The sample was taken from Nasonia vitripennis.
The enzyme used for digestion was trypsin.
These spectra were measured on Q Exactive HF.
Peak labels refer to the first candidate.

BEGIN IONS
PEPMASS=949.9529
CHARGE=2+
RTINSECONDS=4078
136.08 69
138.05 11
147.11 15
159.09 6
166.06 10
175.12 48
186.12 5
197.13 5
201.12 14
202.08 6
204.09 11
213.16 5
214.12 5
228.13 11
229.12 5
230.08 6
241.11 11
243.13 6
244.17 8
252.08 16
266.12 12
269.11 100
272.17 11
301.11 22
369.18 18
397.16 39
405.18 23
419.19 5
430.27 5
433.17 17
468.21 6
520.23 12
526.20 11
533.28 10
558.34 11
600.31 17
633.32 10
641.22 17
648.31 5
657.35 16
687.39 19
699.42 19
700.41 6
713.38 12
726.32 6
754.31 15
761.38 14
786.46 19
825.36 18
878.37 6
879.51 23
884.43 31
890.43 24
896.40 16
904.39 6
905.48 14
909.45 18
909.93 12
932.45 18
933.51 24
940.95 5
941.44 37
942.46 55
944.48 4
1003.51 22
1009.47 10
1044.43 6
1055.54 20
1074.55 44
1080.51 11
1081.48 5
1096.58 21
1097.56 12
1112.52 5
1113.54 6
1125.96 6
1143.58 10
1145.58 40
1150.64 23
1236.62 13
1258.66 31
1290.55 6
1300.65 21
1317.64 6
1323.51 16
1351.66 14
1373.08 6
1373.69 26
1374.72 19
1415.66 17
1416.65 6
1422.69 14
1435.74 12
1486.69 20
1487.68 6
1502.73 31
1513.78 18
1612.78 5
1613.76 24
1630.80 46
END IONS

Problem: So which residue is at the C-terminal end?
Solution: R, that is, arginine.

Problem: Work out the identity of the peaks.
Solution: 175.12 [y1]; 201.12 [int DL-CO]; 229.12 [int DL]; 241.11 [a2]; 243.13 [int LE]; 266.12 [int HQ]; 269.11 [b2]; 369.18 [a3]; 397.16 [b3]; 419.19 [y3]; 520.23 [y4]; 526.20 [b4]; 633.32 [y5]; 641.22 [b5]; 726.32 [a6]; 754.31 [b6]; 761.38 [y6]; 825.36 [b7]; 878.37 [b8-H2O]; 884.43 [y15(2+)]; 890.43 [y7]; 896.40 [b8]; 940.95 [precursor-H2O(2+)]; 941.44 [precursor-NH3(2+)]; 1003.51 [y8]; 1009.47 [b9]; 1074.55 [y9]; 1145.58 [y10]; 1258.66 [y11]; 1373.69 [y12]; 1502.73 [y13]; 1612.78 [y14-H2O]; 1613.76 [y14-NH3]; 1630.80 [y14]

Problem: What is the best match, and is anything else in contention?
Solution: MHQEDLAALEQLTEDR (prob. 99%)
Probably mixed in: QGDIADGM(+15.99)YFVEQGVVR, 2+, precursor 950.45. Ions: 301.11 [b3]; 430.27 [y4]; 558.34 [y5]; 933.51 [y8]; 1096.58 [y9]; 1415.66 [y12]; 1486.69 [y13]